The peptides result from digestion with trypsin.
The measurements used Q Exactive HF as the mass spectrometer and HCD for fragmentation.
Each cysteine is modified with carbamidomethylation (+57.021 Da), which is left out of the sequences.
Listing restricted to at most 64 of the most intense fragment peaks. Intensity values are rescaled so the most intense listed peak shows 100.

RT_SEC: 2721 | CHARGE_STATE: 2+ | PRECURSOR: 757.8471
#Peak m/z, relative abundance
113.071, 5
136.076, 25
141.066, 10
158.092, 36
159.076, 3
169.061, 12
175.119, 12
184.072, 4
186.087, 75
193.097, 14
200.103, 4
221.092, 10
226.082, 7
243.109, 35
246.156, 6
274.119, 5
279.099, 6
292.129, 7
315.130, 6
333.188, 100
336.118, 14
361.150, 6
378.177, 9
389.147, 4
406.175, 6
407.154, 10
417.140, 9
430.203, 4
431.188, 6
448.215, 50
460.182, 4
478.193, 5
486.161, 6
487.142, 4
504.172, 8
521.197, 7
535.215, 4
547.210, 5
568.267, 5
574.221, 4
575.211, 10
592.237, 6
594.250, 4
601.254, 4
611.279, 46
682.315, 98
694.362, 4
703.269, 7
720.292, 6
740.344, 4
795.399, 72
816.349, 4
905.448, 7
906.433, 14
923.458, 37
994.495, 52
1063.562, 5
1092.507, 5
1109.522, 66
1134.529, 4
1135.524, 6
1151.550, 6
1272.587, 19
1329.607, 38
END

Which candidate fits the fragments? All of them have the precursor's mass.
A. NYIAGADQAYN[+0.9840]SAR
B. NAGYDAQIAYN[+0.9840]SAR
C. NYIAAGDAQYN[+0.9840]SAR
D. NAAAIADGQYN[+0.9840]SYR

Answer: B

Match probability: 99%
Fragment matches:
y1	175.119
y2	246.156
y3	333.188
y4	448.215
y5	611.279
y6	682.315
y7	795.399
y8	923.458
y9	994.495
y10	1109.522
y11	1272.587
y12	1329.607
b2	186.087
b3	243.109
b4	406.175
b5	521.197
b6	592.237
b7	720.292
y4-H2O	430.203
y4-NH3	431.188
y5-NH3	594.250
y8-H2O	905.448
y8-NH3	906.433
b2-NH3	169.061
b3-NH3	226.082
b4-NH3	389.147
b5-NH3	504.172
b6-H2O	574.221
b6-NH3	575.211
b7-NH3	703.269
b8-NH3	816.349
a2	158.092
a4	378.177
internal-SA-H2O	141.066
internal-SA	159.076
internal-GY-CO	193.097
internal-AQ	200.103
internal-GY	221.092
internal-YD	279.099
internal-AGY	292.129
internal-DAQ	315.130
internal-GYD	336.118
internal-AGYD	407.154
internal-YDAQ	478.193
imm(Y)	136.076